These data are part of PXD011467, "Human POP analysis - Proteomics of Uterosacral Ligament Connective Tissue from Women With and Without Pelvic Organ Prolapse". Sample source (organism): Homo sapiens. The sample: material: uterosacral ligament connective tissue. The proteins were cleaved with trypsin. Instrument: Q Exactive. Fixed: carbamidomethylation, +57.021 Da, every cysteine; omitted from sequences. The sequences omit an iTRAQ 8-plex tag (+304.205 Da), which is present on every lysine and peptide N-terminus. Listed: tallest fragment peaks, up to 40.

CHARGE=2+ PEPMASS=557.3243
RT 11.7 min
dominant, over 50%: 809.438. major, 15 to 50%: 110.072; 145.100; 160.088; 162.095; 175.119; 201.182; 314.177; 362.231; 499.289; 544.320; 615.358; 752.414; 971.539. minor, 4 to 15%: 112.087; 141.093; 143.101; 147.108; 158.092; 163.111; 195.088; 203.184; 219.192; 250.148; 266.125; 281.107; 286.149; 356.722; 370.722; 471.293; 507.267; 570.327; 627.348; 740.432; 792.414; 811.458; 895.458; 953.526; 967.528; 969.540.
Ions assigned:
175.12,y1 +R
544.32,y6
615.36,y7 +A
752.41,y8 +H
362.23,b1 +G
499.29,b2 +H
570.33,b3 +A
627.35,b4 +G
314.18,b4++
740.43,b5 +L
370.72,b5++
811.46,b6 +A
158.09,y1-NH3
286.15,y3-NH3
471.29,a2
266.13,internal HAG
110.07,imm. H
112.09,imm. R-NH3
Suggested sequence: GHAGLAGAR
Confidence: 99%
PTMs: only the fixed ones | Monoisotopic mass: 1112.6357 Da | Precursor mass error: -1.5 ppm | Explained intensity: 43% | Cleavages seen: 7 of 8 | Protein match: Collagen alpha-2(I) chain (COL1A2, P08123) | Precursor neutral mass: 1112.634 Da